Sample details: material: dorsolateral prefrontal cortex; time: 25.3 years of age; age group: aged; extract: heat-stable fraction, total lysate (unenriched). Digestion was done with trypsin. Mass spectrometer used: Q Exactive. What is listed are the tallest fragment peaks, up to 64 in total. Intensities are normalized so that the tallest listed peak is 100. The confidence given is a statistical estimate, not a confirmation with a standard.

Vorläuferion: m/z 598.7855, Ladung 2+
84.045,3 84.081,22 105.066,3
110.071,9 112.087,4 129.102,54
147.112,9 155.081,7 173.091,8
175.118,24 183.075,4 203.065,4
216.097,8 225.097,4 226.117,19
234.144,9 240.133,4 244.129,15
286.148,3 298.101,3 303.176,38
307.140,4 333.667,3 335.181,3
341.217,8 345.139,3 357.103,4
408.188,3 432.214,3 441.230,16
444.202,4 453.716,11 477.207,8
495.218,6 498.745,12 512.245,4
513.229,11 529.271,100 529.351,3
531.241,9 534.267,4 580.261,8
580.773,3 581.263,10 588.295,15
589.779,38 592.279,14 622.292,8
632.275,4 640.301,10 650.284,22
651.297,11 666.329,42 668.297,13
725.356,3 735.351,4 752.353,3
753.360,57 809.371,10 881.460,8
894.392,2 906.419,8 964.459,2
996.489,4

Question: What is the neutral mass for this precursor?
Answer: 1195.556 Da, calculated as (m/z − 1.00728) × 2.

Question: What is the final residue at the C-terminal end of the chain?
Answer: R, arginine.

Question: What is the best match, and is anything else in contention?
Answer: EADKSHPEQR [99%]

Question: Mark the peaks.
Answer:
529.271 y4
753.360 y6
666.329 y5
303.176 y2
589.779 prec-H2O^2
175.118 y1
650.284 b6-H2O
84.081 imm K-NH3
441.230 y7^2
244.129 int DK
668.297 b6
498.745 y8^2
513.229 b5-H2O
640.301 a6
110.071 imm H
531.241 b5
173.091 a2
881.460 y7
512.245 y4-NH3
996.489 y8
534.267 y9^2
225.097 int SH
112.087 imm R-NH3
735.351 y6-H2O
183.075 b2-H2O
444.202 b4
84.045 imm E-H2O
298.101 b3-H2O
432.214 y3
333.667 y5^2
286.148 y2-NH3
894.392 b8

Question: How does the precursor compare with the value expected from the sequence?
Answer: Theoretical m/z = 598.7864, thus error = -1.4 ppm.

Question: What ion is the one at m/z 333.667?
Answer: m/z 333.667 is labelled y5^2, which refers to the last 5 residues (HPEQR), charge 2+.